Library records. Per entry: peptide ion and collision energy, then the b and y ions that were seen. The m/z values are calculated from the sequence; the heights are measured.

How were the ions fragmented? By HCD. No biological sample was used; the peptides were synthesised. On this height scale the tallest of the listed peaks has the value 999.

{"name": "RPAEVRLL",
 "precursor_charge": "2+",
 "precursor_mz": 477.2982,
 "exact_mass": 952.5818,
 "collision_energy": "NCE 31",
 "mz_values": [132.102, 245.186, 254.161, 277.158, 325.198, 355.209, 399.248, 411.751, 454.241, 500.355, 553.309, 629.398, 700.435, 797.488],
 "intensity_values": [120, 90, 50, 20, 40, 480, 310, 120, 470, 490, 140, 60, 150, 999],
 "ion": ["y1", "y2", "b2", "b5(2+)", "b3", "b6(2+)", "y7(2+)", "b7(2+)", "b4", "y4", "b5", "y5", "y6", "y7"]}

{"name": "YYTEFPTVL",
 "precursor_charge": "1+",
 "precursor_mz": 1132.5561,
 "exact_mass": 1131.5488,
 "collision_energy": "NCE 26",
 "mz_values": [231.170, 327.134, 332.218, 428.182, 429.271, 557.224, 576.339, 704.293, 801.345, 806.429, 902.393, 1001.461],
 "intensity_values": [60, 60, 10, 60, 999, 170, 280, 190, 40, 20, 40, 150],
 "ion": ["y2", "b2", "y3", "b3", "y4", "b4", "y5", "b5", "b6", "y7", "b7", "b8"]}

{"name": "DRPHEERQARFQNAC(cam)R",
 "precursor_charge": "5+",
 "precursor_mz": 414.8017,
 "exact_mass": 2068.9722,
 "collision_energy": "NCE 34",
 "mz_values": [175.119, 203.597, 253.627, 272.135, 307.483, 335.150, 350.169, 369.188, 373.848, 382.670, 384.189, 406.187, 425.882, 436.223, 460.720, 474.904, 476.233, 479.237, 506.247, 511.751, 517.591, 520.230, 522.251, 555.605, 560.268, 567.938, 575.780, 579.284, 600.289, 635.290, 648.288, 711.853],
 "intensity_values": [410, 50, 180, 160, 60, 599, 20, 40, 30, 40, 20, 340, 70, 100, 50, 130, 30, 460, 180, 40, 350, 110, 999, 350, 40, 450, 100, 50, 130, 40, 20, 30],
 "ion": ["y1", "y3(2+)", "b4(2+)", "b2", "b7(3+)", "y2", "b8(3+)", "b3", "b9(3+)", "b6(2+)", "y9(3+)", "y3", "b10(3+)", "y10(3+)", "b7(2+)", "b11(3+)", "y7(2+)", "y11(3+)", "b4", "y8(2+)", "b12(3+)", "y4", "y12(3+)", "b13(3+)", "b9(2+)", "y13(3+)", "y9(2+)", "b14(3+)", "y14(3+)", "b5", "y5", "b11(2+)"]}

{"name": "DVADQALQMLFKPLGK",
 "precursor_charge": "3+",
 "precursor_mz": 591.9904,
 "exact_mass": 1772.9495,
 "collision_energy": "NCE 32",
 "mz_values": [147.113, 204.134, 215.103, 286.140, 317.218, 345.221, 414.271, 467.283, 531.312, 542.366, 587.854, 623.373, 687.402, 689.434, 729.376, 744.916, 780.434, 802.519, 814.429, 933.559, 1061.618, 1174.702, 1245.739],
 "intensity_values": [410, 230, 999, 140, 60, 20, 739, 40, 110, 270, 170, 270, 160, 310, 20, 250, 749, 250, 20, 330, 260, 140, 80],
 "ion": ["y1", "y2", "b2", "b3", "y3", "y6(2+)", "y4", "y8(2+)", "y9(2+)", "y5", "y10(2+)", "y11(2+)", "y12(2+)", "y6", "b13(2+)", "y13(2+)", "y14(2+)", "y7", "b15(2+)", "y8", "y9", "y10", "y11"]}

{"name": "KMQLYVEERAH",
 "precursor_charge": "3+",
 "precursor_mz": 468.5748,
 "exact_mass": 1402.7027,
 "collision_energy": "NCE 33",
 "mz_values": [156.077, 192.111, 227.114, 256.632, 260.143, 321.154, 370.688, 383.215, 388.201, 452.220, 501.285, 508.762, 512.258, 572.791, 589.305, 638.311, 641.300, 664.349, 740.369, 763.417, 903.432, 1016.516],
 "intensity_values": [445, 22, 76, 152, 54, 87, 109, 130, 163, 87, 348, 54, 478, 33, 65, 54, 999, 195, 543, 33, 304, 141],
 "ion": ["y1", "y3(2+)", "y2", "y4(2+)", "b2", "y5(2+)", "y6(2+)", "y3", "b3", "y7(2+)", "b4", "y8(2+)", "y4", "y9(2+)", "b9(2+)", "y10(2+)", "y5", "b5", "y6", "b6", "y7", "y8"]}

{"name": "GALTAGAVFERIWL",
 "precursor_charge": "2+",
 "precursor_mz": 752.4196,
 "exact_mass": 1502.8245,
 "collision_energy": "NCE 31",
 "mz_values": [242.150, 318.181, 343.198, 414.235, 431.265, 471.256, 537.291, 542.293, 587.366, 593.833, 641.362, 686.872, 716.409, 863.477, 962.546, 1033.583, 1073.574, 1090.604, 1161.641, 1186.658, 1262.689],
 "intensity_values": [220, 220, 240, 120, 20, 40, 50, 80, 130, 10, 40, 30, 170, 589, 480, 230, 140, 999, 529, 270, 260],
 "ion": ["b3", "y2", "b4", "b5", "y3", "b6", "b11(2+)", "b7", "y4", "b12(2+)", "b8", "b13(2+)", "y5", "y6", "y7", "y8", "b11", "y9", "y10", "b12", "y11"]}

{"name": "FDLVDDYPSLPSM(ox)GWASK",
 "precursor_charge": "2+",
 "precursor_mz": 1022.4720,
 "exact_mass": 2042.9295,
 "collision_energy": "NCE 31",
 "mz_values": [147.113, 234.145, 263.103, 305.182, 376.187, 475.255, 548.283, 590.282, 670.321, 695.318, 705.309, 782.350, 868.372, 879.403, 992.487, 1079.519, 1165.541, 1176.572, 1339.635, 1454.662, 1569.689, 1668.757],
 "intensity_values": [120, 100, 509, 120, 599, 90, 190, 140, 40, 60, 100, 90, 80, 999, 90, 110, 40, 919, 90, 50, 120, 30],
 "ion": ["y1", "y2", "b2", "y3", "b3", "b4", "y5", "b5", "y12(2+)", "y6", "b6", "y7", "b7", "y8", "y9", "y10", "b10", "y11", "y12", "y13", "y14", "y15"]}